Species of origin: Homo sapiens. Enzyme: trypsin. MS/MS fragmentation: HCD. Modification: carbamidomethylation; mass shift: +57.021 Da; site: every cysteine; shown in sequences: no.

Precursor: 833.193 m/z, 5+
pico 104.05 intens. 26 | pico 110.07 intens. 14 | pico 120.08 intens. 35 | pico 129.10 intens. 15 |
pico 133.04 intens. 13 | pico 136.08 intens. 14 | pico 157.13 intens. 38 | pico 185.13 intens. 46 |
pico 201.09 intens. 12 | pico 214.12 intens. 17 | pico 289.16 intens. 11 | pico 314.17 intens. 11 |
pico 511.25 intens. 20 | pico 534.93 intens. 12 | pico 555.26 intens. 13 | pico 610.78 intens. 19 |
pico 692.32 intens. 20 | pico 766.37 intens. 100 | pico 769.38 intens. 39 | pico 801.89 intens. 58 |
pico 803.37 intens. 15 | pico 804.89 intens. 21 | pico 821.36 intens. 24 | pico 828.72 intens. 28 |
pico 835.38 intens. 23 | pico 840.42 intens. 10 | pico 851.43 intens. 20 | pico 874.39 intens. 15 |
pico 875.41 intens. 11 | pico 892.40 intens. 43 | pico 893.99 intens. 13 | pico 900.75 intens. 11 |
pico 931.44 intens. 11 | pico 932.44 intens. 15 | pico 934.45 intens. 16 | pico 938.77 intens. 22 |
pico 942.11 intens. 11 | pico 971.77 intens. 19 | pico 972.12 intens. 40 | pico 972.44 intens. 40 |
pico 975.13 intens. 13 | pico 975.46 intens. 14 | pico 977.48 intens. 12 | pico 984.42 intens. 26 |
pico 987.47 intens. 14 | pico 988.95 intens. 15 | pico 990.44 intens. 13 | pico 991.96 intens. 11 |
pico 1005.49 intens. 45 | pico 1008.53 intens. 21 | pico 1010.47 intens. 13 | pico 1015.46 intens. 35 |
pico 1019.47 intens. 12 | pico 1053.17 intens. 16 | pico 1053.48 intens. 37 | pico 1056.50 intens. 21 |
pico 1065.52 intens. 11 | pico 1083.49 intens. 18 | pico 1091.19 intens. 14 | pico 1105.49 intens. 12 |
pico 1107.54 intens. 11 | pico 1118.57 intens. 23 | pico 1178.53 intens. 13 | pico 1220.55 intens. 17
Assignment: IAEGFSDTALIMVDNTKFTMDCVAPTIHVYEHHENR
Conf.: 99%
Bond coverage: 21 of 35
From protein: ER membrane protein complex subunit 8 (EMC8, O43402)
Order not shown by the fragments: I1-A2, G4-T8, M12-V13, D14-T16, T19-M20, P25-I27, Y30-E31, H33-E34, N35-R36
Annotated peaks:
immonium M: 104.05
immonium H: 110.07
immonium F: 120.08
immonium C(cam): 133.04
immonium Y: 136.08
a2: 157.13
b2: 185.13
int(AE): 201.09
y2: 289.16
b3: 314.17
y12^3: 511.25
y13^3: 534.93
y4: 555.26
y9^2: 610.78
y5: 692.32
y12^2: 766.37
y13^2: 801.89
b8: 821.36
y20^3: 828.72
y14^2: 851.43
b9-18: 874.39
b9: 892.40
y15^2: 931.44
y23^3: 938.77
b18^2: 977.48
y7: 984.42
b10-18: 987.47
y16^2: 988.95
b10: 1005.49
y25^3: 1015.46
y26^3: 1053.17
y8: 1083.49
b11: 1118.57
y19^2: 1178.53
y9: 1220.55